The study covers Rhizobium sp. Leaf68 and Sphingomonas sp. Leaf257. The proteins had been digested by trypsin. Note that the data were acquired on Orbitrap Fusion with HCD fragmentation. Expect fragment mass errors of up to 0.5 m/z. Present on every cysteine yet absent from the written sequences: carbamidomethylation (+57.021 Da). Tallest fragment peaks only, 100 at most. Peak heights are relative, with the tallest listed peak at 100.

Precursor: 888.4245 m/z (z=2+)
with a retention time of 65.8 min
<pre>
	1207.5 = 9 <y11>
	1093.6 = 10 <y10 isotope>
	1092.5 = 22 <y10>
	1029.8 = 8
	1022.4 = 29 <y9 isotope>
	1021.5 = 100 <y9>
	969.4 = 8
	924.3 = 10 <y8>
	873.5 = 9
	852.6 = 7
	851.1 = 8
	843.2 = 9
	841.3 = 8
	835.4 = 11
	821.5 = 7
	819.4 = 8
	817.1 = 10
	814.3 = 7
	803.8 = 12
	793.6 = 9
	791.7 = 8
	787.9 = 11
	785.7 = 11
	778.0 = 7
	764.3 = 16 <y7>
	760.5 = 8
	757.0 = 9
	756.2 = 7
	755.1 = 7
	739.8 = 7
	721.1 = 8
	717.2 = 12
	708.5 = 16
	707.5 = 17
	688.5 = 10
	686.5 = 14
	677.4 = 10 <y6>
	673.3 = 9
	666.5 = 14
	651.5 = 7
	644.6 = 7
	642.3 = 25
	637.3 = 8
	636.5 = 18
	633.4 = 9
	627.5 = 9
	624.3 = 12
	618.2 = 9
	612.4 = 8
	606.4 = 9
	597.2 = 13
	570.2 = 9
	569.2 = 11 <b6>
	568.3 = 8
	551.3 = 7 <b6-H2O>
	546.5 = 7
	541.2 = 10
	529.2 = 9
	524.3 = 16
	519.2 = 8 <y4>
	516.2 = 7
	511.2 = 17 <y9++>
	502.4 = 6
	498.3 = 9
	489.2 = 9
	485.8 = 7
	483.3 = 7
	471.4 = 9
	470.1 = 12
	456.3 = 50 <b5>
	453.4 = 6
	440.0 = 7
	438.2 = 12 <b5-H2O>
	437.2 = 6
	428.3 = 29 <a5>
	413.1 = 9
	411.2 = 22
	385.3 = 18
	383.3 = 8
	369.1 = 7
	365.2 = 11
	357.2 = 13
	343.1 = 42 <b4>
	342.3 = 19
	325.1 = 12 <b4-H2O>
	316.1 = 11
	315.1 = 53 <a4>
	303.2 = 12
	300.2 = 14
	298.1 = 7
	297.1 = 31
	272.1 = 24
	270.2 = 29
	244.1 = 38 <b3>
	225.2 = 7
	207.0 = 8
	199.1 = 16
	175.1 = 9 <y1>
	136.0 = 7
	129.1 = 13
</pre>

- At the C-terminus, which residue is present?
  Arginine, symbol R.

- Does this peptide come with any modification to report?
  No, nothing to report.

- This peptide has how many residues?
  Number of residues: 17.

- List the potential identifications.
  ADGVLIDAPCSGTGTWR
Reliability: confident, 99%

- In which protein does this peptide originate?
  RsmB/NOP family class I SAM-dependent RNA methyltransferase (HKX05_06330, A0A7Y7QVD7, Sphingomonas sanguinis), residues 277 to 293; it is shared, with other genes numbering 4.

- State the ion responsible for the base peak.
  Identity of m/z 1021.5: y9 - the last 9 residues (PCSGTGTWR), charge 1+.

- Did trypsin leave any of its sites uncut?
  No.

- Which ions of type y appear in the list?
  y1, y4, y6, y7, y8, y9, y10 and y11.